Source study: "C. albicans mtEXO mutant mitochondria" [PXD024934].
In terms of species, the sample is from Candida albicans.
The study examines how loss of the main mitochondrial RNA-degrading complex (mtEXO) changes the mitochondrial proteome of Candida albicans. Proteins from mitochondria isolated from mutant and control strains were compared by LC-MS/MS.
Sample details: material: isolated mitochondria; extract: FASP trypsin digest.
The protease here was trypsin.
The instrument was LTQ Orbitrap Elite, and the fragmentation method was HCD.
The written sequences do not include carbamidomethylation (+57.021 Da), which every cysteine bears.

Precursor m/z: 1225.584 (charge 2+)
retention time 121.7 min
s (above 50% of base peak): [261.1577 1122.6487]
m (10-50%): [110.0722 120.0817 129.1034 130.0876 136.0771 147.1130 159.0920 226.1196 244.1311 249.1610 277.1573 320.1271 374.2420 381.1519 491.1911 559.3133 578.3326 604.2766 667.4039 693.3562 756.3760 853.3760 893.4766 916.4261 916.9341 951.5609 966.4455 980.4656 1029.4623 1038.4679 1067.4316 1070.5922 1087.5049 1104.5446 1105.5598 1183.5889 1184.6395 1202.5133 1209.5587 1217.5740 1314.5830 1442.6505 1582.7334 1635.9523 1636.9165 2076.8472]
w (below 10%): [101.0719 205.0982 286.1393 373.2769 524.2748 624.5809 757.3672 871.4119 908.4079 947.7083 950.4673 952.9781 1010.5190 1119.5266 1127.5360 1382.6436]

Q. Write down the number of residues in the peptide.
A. 22 amino acid residues.

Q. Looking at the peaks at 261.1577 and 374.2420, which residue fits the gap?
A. Taking the difference yields 113.0843, in agreement with leucine or isoleucine (L/I), residue mass 113.0841.

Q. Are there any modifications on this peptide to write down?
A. Yes, the peptide carries deamidation on N4.

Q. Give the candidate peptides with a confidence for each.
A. YLVN(+0.98)GAHDSNELQDSLDGFINK [near certain, 98%]

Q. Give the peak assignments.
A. 101.07 [immonium Q]; 110.07 [immonium H]; 120.08 [immonium F]; 129.10 [y1-H2O]; 130.09 [y1-NH3]; 136.08 [immonium Y]; 147.11 [y1]; 205.10 [internal GF]; 244.13 [y2-NH3]; 249.16 [a2]; 261.16 [y2]; 277.16 [b2]; 286.14 [internal LDG]; 320.13 [internal DGF]; 374.24 [y3]; 381.15 [internal N(+0.98)GAH]; 578.33 [y5]; 693.36 [y6]; 756.38 [b7]; 853.38 [b8-H2O]; 871.41 [b8]; 893.48 [y8]; 916.43 [y16²⁺]; 916.93 [y16²⁺ 13C]; 980.47 [y18²⁺]; 1029.46 [y19-NH3²⁺]; 1087.50 [y20²⁺]; 1119.53 [y10-NH3]; 1314.58 [b12]; 1442.65 [b13]

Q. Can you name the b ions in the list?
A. b2, b7, b8, b12 and b13.

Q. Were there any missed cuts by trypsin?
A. None present.

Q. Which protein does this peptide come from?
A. Translation initiation factor eIF5 (TIF5, A0A1D8PNF5), residues 73 to 94.

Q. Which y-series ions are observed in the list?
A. y1, y2, y3, y5, y6, y8, y16, y18 and y20.